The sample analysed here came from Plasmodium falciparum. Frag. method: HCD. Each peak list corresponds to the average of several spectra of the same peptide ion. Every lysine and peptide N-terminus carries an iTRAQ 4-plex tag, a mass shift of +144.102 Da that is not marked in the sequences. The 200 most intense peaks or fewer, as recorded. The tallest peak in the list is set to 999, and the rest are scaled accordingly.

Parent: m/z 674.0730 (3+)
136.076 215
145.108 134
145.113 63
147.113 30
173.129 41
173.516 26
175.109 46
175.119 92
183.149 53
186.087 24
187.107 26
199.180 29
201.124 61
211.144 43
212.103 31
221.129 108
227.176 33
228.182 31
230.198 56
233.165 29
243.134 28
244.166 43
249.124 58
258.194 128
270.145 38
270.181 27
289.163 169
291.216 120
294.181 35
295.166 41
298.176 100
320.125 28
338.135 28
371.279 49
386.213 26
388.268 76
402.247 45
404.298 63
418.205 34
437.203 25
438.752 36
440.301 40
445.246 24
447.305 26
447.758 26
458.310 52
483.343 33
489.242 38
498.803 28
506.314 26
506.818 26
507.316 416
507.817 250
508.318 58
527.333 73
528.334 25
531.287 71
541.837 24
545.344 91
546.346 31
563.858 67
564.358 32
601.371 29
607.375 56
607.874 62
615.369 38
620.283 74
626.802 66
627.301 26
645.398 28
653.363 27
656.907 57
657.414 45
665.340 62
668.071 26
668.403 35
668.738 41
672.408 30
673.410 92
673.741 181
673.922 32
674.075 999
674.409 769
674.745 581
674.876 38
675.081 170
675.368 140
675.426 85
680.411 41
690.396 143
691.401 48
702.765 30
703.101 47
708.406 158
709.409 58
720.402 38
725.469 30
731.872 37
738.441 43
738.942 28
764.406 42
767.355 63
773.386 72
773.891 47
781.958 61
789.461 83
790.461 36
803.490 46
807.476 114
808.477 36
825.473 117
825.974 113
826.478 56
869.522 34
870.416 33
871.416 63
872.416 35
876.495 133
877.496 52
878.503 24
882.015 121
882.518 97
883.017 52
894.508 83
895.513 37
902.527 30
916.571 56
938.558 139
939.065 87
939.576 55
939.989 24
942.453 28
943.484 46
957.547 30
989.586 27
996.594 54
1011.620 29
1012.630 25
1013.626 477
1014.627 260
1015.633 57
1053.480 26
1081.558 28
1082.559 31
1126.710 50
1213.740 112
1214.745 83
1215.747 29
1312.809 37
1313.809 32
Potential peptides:
1. LLSSYVSLPLKIENR: 99%
Modified residues: only the fixed ones
Molecular formula: C87[13C]6H158N22[15N]2O25
Explained intensity: 72%
Bonds covered: 14 of 14
Protein match: Cysteine-rich protective antigen (CyRPA, Q8IFM8)
Location: 160-174
Taxon: Plasmodium falciparum
Order not shown by the fragments: none
Peaks accounted for: 674.075 -> parent^3, 674.409 -> parent^3 isotope, 674.745 -> parent^3 2nd isotope, 1013.626 -> y7, 507.316 -> y7^2, 1014.627 -> y7 isotope, 507.817 -> y7^2 isotope, 136.076 -> Y immonium, 675.081 -> parent^3 3rd isotope, 289.163 -> y2, 708.406 -> b5, 690.396 -> b5-H2O, 145.108 -> whole tag, 876.495 -> b7-H2O, 258.194 -> b1, 882.015 -> y14^2, 825.473 -> y13^2, 807.476 -> b6, 825.974 -> y13^2 isotope, 1213.740 -> y9, 298.176 -> internal-SLP, 882.518 -> y14^2 isotope, 175.119 -> y1, 545.344 -> b4, 1214.745 -> y9 isotope, 789.461 -> b6-H2O, 894.508 -> b7, 527.333 -> b4-H2O, 531.287 -> y4, 563.858 -> y8^2, 607.874 -> y9^2 isotope, 201.124 -> internal-LS, 781.958 -> y12^2, 508.318 -> y7^2 2nd isotope, 709.409 -> b5 isotope, 1015.633 -> y7 2nd isotope, 656.907 -> y10^2, 916.571 -> y6, 230.198 -> a1, 826.478 -> y13^2 2nd isotope, 607.375 -> y9^2, 996.594 -> y7-NH3, 183.149 -> internal-LP-CO, 458.310 -> b3, 883.017 -> y14^2 2nd isotope, 877.496 -> b7-H2O isotope, 1126.710 -> y8, 371.279 -> b2, 691.401 -> b5-H2O isotope, 803.490 -> y5, 657.414 -> y10^2 isotope, 402.247 -> y5^2, 738.441 -> y11^2, 211.144 -> internal-LP, 173.129 -> internal-LS-CO, 668.738 -> parent-NH3^3 isotope, 680.411 -> a5, 440.301 -> b3-H2O, 1312.809 -> y10, 895.513 -> b7 isotope, 790.461 -> b6-H2O isotope, 808.477 -> b6 isotope, 668.403 -> parent-NH3^3, 418.205 -> y3, 483.343 -> internal-PLK, 1313.809 -> y10 isotope, 564.358 -> y8^2 isotope, 546.346 -> b4 isotope, 725.469 -> internal-PLKIE, 1215.747 -> y9 2nd isotope, 738.942 -> y11^2 isotope, 338.135 -> internal-SSY, 243.134 -> internal-IE, 498.803 -> y7-NH3^2, 320.125 -> internal-SSY-H2O, 989.586 -> b8-H2O, 668.071 -> parent-H2O^3, 187.107 -> internal-VS, 528.334 -> b4-H2O isotope, 437.203 -> internal-SSYV, 878.503 -> b7-H2O 2nd isotope